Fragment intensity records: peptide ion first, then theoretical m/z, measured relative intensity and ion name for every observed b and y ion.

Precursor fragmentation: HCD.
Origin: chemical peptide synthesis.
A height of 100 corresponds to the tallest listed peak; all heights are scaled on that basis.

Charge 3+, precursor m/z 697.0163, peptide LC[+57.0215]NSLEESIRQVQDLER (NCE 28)
175.119	2	y1
274.122	19	b2
388.165	2	b3
417.246	5	y3
475.197	2	b4
522.283	1	y8^2
622.341	6	y10^2
660.331	2	y5
686.863	10	y11^2
751.384	23	y12^2
807.926	17	y13^2
851.442	24	y14^2
887.458	1	y7
908.463	100	y15^2
988.479	26	y16^2

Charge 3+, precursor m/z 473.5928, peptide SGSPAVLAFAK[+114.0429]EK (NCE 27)
145.061	21	b2
147.113	5	y1
232.093	18	b3
276.155	11	y2
295.169	6	y4^2
329.146	1	b4
368.703	28	y5^2
400.183	28	b5
404.222	10	y6^2
460.764	6	y7^2
499.251	59	b6
510.298	2	y8^2
518.293	57	y3
545.816	1	y9^2
589.330	96	y4
594.343	52	y10^2
612.335	31	b7
637.859	7	y11^2
666.370	7	y12^2
683.372	18	b8
736.399	100	y5
807.436	76	y6
830.441	3	b9
920.520	26	y7
1019.588	7	y8
1090.625	3	y9

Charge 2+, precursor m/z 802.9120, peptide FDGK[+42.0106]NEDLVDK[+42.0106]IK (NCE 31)
147.113	18	y1
260.197	20	y2
263.103	26	b2
320.124	4	b3
430.302	33	y3
490.230	15	b4
545.329	66	y4
604.273	3	b5
643.354	4	y10^2
644.398	42	y5
733.315	4	b6
757.482	38	y6
848.342	4	b7
872.509	64	y7
961.426	2	b8
1001.551	45	y8
1060.495	1	b9
1115.594	100	y9
1285.700	5	y10
1342.721	14	y11
1457.748	5	y12

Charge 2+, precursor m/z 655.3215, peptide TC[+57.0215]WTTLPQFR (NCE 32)
175.119	14	y1
262.086	69	b2
322.187	4	y2
448.165	9	b3
450.246	4	y3
547.299	84	y4
549.213	2	b4
660.383	23	y5
761.430	48	y6
862.478	73	y7
1048.557	100	y8

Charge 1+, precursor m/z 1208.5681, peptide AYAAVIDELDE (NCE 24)
235.108	3	b2
306.145	20	b3
376.171	8	y3
377.182	61	b4
476.250	70	b5
733.325	28	y6
832.393	18	y7
833.404	100	b8
903.431	21	y8
974.468	15	y9

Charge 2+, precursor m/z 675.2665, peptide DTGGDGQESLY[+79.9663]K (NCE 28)
147.113	11	y1
217.082	38	b2
274.103	4	b3
331.125	11	b4
390.142	52	y2
446.152	15	b5
452.694	2	y7^2
503.227	22	y3
510.208	4	y8^2
538.718	6	y9^2
567.229	47	y10^2
590.259	62	y4
617.753	13	y11^2
631.232	5	b7
719.301	41	y5
760.274	6	b8
847.360	6	y6
904.381	65	y7
1019.408	35	y8
1076.430	35	y9
1133.451	100	y10
1203.420	1	b11

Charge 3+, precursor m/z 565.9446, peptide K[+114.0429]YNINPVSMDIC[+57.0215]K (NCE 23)
136.074	2	imm Y
147.113	3	y1
307.143	3	y2
317.171	1	b4^2
374.193	18	b5^2
377.167	2	y6^2
406.208	2	b2
420.228	3	y3
422.719	25	b6^2
472.253	8	b7^2
475.228	30	y8^2
515.769	4	b8^2
520.251	6	b3
532.249	4	y9^2
535.254	8	y4
633.336	15	b4
666.295	11	y5
747.378	59	b5
753.327	100	y6
844.431	2	b6
852.395	7	y7
943.500	2	b7
949.448	19	y8

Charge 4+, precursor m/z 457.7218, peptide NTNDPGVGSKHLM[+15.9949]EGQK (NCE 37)
147.113	46	y1
216.098	42	b2
231.121	33	y4^2
275.171	6	y2
330.141	1	b3
332.193	43	y3
358.518	2	y9^3
361.181	5	y6^2
377.526	12	y10^3
410.548	3	y11^3
429.556	7	y12^3
429.711	31	y7^2
445.168	21	b4
461.235	31	y4
461.906	60	y13^3
493.758	11	y8^2
500.249	2	y14^3
537.274	12	y9^2
565.785	100	y10^2
599.242	16	b6
608.271	31	y5
610.805	3	b12^2
615.319	20	y11^2
643.830	60	y12^2
692.356	37	y13^2
721.355	31	y6
749.870	2	y14^2
857.415	2	y16^2
858.414	37	y7
986.509	5	y8
1130.562	5	y10

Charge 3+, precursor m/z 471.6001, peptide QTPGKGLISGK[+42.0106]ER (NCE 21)
230.114	14	b2
266.148	2	y4^2
304.162	2	y2
309.664	18	y5^2
366.206	5	y6^2
398.240	2	b8^2
474.267	2	y3
515.306	1	y9^2
531.289	13	y4
543.817	4	y10^2
592.343	100	y11^2
618.321	41	y5
642.867	4	y12^2
682.388	1	b7
731.405	4	y6
901.510	1	y8